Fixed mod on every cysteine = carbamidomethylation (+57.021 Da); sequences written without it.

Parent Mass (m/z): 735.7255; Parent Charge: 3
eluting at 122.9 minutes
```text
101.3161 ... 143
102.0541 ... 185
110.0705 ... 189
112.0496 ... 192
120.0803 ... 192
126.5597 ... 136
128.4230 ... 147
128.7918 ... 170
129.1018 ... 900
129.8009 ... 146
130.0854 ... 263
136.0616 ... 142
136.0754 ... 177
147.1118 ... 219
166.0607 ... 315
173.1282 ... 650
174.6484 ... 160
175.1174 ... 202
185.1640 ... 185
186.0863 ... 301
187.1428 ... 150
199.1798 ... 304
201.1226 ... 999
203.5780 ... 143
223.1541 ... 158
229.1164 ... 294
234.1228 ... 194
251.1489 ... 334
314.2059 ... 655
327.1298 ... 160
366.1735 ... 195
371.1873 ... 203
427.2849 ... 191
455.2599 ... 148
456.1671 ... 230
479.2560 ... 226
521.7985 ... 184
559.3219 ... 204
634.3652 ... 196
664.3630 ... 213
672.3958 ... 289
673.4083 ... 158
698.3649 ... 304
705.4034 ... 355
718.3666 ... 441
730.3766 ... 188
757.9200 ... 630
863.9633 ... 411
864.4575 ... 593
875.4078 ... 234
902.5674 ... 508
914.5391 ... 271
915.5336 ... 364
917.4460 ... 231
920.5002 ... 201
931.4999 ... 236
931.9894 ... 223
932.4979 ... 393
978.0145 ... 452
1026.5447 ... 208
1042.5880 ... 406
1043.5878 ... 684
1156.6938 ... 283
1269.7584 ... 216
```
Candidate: IHDLPDPEKLDNLAQFIAR
P(correct): 90%
Formula: C99H157N27O30
Intensity explained: 25%
Bonds covered: 8 of 18
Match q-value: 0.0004
From protein: Ribonuclease R (rnr, A0A139LIX9)
Stretches of unproven order: I1-H2, P5-D6, P7-E8, K9-L13, Q15-A18
Marked peaks: E immonium (102.0541), H immonium (110.0705), F immonium (120.0803), y1+ (175.1174), a2+ (223.1541), b2+ (251.1489), b3+ (366.1735), b4+ (479.2560), y5+ (634.3652), y6+ (705.4034), y13++ (757.9200), y15++ (863.9633), y15++ isotope (864.4575), b8+ (917.4460), y16++ (920.5002), y17++ (978.0145)

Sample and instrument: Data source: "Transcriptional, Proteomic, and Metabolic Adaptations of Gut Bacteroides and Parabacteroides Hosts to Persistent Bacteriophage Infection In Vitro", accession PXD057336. The protease here was trypsin. Mass spectrometer: Orbitrap Exploris 480. Fragmentation method: HCD.